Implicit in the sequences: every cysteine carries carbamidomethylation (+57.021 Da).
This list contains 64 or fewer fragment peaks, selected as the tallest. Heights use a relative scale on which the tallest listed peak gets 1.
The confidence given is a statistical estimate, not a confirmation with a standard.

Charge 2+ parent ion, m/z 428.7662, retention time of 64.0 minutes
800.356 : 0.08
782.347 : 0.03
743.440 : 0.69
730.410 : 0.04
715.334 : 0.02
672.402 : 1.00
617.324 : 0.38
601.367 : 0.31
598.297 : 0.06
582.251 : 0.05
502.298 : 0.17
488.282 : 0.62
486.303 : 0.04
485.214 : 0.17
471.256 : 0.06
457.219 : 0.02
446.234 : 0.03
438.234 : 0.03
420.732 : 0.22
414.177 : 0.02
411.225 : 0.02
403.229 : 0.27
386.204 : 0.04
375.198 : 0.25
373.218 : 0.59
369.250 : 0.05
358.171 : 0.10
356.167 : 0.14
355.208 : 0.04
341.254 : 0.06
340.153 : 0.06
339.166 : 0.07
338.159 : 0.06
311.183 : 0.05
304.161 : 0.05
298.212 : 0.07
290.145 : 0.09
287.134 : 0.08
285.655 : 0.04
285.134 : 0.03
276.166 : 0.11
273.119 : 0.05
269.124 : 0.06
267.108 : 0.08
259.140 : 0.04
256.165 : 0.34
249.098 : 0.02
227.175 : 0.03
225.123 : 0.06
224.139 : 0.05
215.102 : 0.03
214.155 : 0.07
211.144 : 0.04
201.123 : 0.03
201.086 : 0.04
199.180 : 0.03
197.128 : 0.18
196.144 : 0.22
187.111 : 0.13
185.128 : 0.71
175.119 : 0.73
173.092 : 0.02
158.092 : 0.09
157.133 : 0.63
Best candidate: IAAILAER (65%) / LAALLAER (35%)
I/L variants: identical fragment masses.
Assignments, assuming the first: 175.119 y1 +R, 304.161 y2 +E, 375.198 y3 +A, 488.282 y4 +L, 601.367 y5 +I, 672.402 y6 +A, 743.440 y7 +A, 185.128 b2 +IA, 256.165 b3 +A, 369.250 b4 +I, 158.092 y1-NH3, 287.134 y2-NH3, 358.171 y3-NH3, 471.256 y4-NH3, 157.133 a2, 341.254 a4, 173.092 internal AE-CO, 199.180 internal IL-CO, 201.086 internal AE, 227.175 internal IL, 298.212 internal AIL
Probable second peptide in the scan: AFHEISDIPTR/3 at m/z 429.22, with 276.166 y2, 373.218 y3, 485.214 b4, 486.303 y4, 598.297 b5, 800.356 b7

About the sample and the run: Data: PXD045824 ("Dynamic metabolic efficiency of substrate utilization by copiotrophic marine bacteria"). Organisms in this study: Alteromonas macleodii and Ruegeria pomeroyi DSS-3. Sample conditions: strain: DSS-3; material: cells; medium: acetate. Cleavage enzyme: trypsin. Data were collected on Orbitrap Fusion.